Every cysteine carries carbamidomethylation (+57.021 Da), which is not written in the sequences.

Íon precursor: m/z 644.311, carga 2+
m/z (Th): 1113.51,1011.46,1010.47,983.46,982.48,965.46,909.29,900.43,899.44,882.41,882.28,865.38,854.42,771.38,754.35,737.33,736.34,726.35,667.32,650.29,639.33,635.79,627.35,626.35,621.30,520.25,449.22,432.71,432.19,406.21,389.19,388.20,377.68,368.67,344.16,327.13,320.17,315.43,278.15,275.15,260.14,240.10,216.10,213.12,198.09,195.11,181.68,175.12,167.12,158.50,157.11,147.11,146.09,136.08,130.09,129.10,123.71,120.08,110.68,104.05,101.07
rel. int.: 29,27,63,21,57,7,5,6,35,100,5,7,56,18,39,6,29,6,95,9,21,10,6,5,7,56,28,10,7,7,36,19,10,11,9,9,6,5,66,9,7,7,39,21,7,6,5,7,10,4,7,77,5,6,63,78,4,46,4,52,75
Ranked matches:
#1 RYEAFSQQMK (99%)
Calculated mass: 1286.6078 Da
Source protein: Cell division control protein Cdc48 (NCU00018, U9W4Q2)
Protein positions: 777-786
Species: Neurospora crassa
Neutral mass: 1286.607 Da
Order not fixed by the main ion series: R1-Y2
Fragment matches: Q immonium (101.07), M immonium (104.05), F immonium (120.08), y1-H2O (129.10), y1-NH3 (130.09), Y immonium (136.08), y1 (147.11), int. SQ-H2O (198.09), int. SQ (216.10), y2-H2O (260.14), y2 (278.15), b2 (320.17), b6-H2O²⁺ (368.67), b6²⁺ (377.68), y3-H2O (388.20), y3-NH3 (389.19), y3 (406.21), b3-NH3 (432.19), b7-H2O²⁺ (432.71), b3 (449.22), b4 (520.25), y5 (621.30), a5 (639.33), b5-NH3 (650.29), b5 (667.32), a6 (726.35), b6-H2O (736.34), b6-NH3 (737.33), b6 (754.35), a7 (854.42), b7-NH3 (865.38), b7 (882.41), a8 (982.48), b8 (1010.47), y9-H2O (1113.51)

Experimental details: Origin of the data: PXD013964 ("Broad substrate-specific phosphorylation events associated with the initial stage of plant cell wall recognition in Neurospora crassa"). Origin (species): Neurospora crassa. Sample conditions: strain: FGSC 2489; genotype: wild type; medium: Vogel's salts, pre-grown on 2% sucrose; treatment: D-xylose; dose: 2 mM; time: 2 minute. The protease here was trypsin. Spectra were acquired on Q Exactive.